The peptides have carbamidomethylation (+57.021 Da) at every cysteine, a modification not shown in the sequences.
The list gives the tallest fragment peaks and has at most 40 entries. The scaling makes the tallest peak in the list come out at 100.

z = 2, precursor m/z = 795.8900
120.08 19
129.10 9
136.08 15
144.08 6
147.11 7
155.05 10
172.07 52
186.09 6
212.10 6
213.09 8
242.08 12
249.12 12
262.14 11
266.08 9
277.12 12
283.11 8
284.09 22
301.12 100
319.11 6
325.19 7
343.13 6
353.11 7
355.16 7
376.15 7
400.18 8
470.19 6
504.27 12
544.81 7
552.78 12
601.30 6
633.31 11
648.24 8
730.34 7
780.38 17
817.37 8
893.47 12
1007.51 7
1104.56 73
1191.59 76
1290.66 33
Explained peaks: 147.11: y_1+ +K; 262.14: y_2+ +D; 504.27: y_4+ +EI; 633.31: y_5+ +E; 780.38: y_6+ +F; 893.47: y_7+ +L; 1007.51: y_8+ +N; 1104.56: y_9+ +P; 552.78: y_9++; 1191.59: y_10+ +S; 1290.66: y_11+ +V; 172.07: b_2+ +NG; 301.12: b_3+ +E; 400.18: b_4+ +V; 129.10: y_1-H2O+; 155.05: b_2-NH3+; 283.11: b_3-H2O+; 284.09: b_3-NH3+; 470.19: b_5-NH3+; 144.08: a_2+; 212.10: internal-PN; 249.12: internal-FE-CO; 277.12: internal-FE; 325.19: internal-PNL; 601.30: internal-PNLFE; 730.34: internal-PNLFEE; 120.08: imm F
Sequence: NGEVSPNLFEEIDK
Reliability: 99%
PTMs: none
Elemental formula: C69H107N17O26
Intensity explained: 84%
Measured neutral mass: 1589.765 Da

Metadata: The sample comes from Homo sapiens. These are HCD spectra.